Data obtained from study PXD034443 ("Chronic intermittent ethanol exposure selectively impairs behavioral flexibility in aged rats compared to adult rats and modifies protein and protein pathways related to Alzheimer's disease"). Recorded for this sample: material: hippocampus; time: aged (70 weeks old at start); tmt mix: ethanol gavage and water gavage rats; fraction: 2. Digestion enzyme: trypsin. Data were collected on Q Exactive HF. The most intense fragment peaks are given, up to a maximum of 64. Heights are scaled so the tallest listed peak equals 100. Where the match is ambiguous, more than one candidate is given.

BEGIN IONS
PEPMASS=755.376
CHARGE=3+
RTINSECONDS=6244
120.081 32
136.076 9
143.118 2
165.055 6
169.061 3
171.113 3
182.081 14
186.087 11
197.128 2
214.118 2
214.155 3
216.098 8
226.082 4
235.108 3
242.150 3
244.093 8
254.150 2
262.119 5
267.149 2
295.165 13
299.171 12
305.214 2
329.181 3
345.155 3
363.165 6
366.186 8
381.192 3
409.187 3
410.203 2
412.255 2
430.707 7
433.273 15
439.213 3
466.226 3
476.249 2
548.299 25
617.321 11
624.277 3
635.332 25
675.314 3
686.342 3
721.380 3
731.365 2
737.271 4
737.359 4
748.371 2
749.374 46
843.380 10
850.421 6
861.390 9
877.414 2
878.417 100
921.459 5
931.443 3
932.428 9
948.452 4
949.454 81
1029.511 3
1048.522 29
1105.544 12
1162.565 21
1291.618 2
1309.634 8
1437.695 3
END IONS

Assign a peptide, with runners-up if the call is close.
{"(tmtpro)-QDSNEAVGGFFSQIGQLY": "firm"}

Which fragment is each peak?
b5 878.417 | b6 949.454 | b4 749.374 | imm. F 120.081 | b7 1048.522 | b2 548.299 | b3 635.332 | b9 1162.565 | b1 433.273 | y1 182.081 | y2 295.165 | QIG internal 299.171 | b8 1105.544 | b3-H2O 617.321 | GQ internal 186.087 | b5-NH3 861.390 | imm. Y 136.076 | b6-NH3 932.428 | b10 1309.634 | NE internal 244.093 | SQ internal 216.098 | a5 850.421 | FSQ internal 363.165 | a6 921.459 | GGF internal 262.119 | NE-H2O internal 226.082 | FSQ-H2O internal 345.155 | b6-H2O 931.443 | GGFF internal 409.187 | SQI internal 329.181 | QI-CO internal 214.155 | QI internal 242.150 | a4 721.380 | FS internal 235.108 | AV internal 171.113 | FSQI internal 476.249 | cleaved tag 305.214 | b4-H2O 731.365 | b10-H2O 1291.618 | AV-CO internal 143.118 | IGQL internal 412.255 | VGG internal 214.118

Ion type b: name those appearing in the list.
b1, b2, b3, b4, b5, b6, b7, b8, b9 and b10.